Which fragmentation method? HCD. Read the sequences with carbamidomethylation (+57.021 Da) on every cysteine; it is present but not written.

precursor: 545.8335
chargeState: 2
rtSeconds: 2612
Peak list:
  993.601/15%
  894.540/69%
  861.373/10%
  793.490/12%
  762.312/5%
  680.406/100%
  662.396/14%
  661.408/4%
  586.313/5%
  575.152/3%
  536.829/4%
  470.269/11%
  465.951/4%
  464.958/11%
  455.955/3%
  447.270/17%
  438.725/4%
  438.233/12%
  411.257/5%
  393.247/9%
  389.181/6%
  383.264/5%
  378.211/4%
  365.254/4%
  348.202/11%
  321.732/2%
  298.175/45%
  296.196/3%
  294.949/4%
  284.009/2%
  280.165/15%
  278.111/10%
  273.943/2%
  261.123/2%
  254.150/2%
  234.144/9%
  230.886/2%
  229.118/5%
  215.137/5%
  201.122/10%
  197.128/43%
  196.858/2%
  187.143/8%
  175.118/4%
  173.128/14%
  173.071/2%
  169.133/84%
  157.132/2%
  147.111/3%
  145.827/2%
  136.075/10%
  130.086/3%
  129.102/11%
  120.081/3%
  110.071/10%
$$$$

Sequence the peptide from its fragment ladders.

The precursor ion (m/z 545.8335, charge 2+) has a neutral mass of 1089.652 Da.

y series, read from the C-terminus, starting from water plus a proton (19.018):
y1 147.111: +128.093 = K
y2 234.144: +87.033 = S
y4 470.269: +236.125 = maybe H + V; order not shown
y6 680.406: +210.137 = maybe L/I + P; order not shown
y7 793.490: +113.084 = L/I
y8 894.540: +101.050 = T
y9 993.601: +99.061 = V
Remaining mass between the last y ion and MH+: 97.06 = P

For the b series, read from the N-terminus and start from a proton (1.007):
b2 197.128: +196.121 = maybe P + V; order not shown
b3 298.175: +101.047 = T
b4 411.257: +113.082 = L/I

These singly charged ions give only part of the sequence: PVTL{210.137}{236.125}SK. I and L are not distinguished.

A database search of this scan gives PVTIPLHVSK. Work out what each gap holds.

210.137 Da is PL, whose residues add up to 210.137.
236.125 Da is HV, whose residues add up to 236.127.
The peptide's calculated mass is 1089.655 Da.

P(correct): 0.99
Fragment annotation: 110.071 imm H, 129.102 y1-H2O, 130.086 y1-NH3, 147.111 y1, 169.133 a2, 173.128 VT-CO internal, 187.143 TI-CO internal, 197.128 b2, 201.122 VT internal, 215.137 TI internal, 234.144 y2, 280.165 b3-H2O, 298.175 b3, 348.202 PLH internal, 383.264 a4, 393.247 b4-H2O, 411.257 b4, 447.270 PLHV internal, 470.269 y4, 536.829 precursor-H2O(2+), 662.396 y6-H2O, 680.406 y6, 793.490 y7, 894.540 y8, 993.601 y9